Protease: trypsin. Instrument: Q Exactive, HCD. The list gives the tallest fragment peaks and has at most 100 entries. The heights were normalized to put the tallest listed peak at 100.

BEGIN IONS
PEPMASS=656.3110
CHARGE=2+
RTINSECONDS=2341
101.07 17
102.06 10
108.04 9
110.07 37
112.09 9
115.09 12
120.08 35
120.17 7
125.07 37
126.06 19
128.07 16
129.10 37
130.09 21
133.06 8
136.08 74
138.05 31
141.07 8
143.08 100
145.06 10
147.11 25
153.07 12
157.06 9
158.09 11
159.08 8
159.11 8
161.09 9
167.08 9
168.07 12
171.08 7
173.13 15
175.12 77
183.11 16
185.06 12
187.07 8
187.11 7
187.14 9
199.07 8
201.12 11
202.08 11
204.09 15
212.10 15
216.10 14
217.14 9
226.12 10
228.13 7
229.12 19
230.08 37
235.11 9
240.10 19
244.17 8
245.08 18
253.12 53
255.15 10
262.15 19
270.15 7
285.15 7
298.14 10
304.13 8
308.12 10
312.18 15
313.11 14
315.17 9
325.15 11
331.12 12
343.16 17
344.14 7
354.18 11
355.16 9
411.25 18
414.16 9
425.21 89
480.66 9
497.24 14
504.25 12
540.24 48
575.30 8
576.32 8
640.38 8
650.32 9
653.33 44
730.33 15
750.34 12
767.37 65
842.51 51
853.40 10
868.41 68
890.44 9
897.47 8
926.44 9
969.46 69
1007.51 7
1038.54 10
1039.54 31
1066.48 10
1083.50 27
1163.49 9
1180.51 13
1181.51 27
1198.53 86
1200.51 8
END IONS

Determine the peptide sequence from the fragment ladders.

The precursor at m/z 656.3110, charge 2+, has a neutral mass of 1310.607 Da.

In the y series, reading runs from the C-terminus and begins at water plus a proton (19.018):
y1 175.12: +156.10 = R
y2 262.15: +87.03 = S
y3 425.21: +163.06 = Y
y4 540.24: +115.03 = D
y5 653.33: +113.09 = L/I
y6 767.37: +114.04 = N
y7 868.41: +101.04 = T
y8 969.46: +101.05 = T
y9 1083.50: +114.04 = N
y10 1198.53: +115.03 = maybe D
Step from the last y ion to MH+: 113.08 = L/I

b series, N-terminal end first, starting from the mass of a proton (1.007):
b2 229.12: +228.11 = a gap, perhaps D + L/I, or E + V, or M + P
b3 343.16: +114.04 = N

Combined: L(115.03 Da)NTTNLDYSR. These steps give only the mass of each gap. L = Leu or Ile.

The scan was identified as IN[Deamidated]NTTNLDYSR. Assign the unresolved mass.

115.03 Da is N[Deamidated], whose residues add up to 115.027.
Whole peptide: calculated 1310.610 Da, measured 1310.607.

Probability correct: 0.98
Peak assignments: imm(R-17) at 112.09, imm(Y) at 136.08, y1-17 at 158.09, y1 at 175.12, a2 at 201.12, int. N[Deamidated]N-28 at 202.08, int. NT at 216.10, int. NL at 228.13, b2 at 229.12, int. N[Deamidated]N at 230.08, y2 at 262.15, int. N[Deamidated]NT-18 at 313.11, a3 at 315.17, b3-18 at 325.15, int. N[Deamidated]NT at 331.12, b3 at 343.16, y3 at 425.21, y4 at 540.24, y5 at 653.33, y6-17 at 750.34, y6 at 767.37, y7 at 868.41, y8 at 969.46, y9-17 at 1066.48, y9 at 1083.50, y10-17 at 1181.51, y10 at 1198.53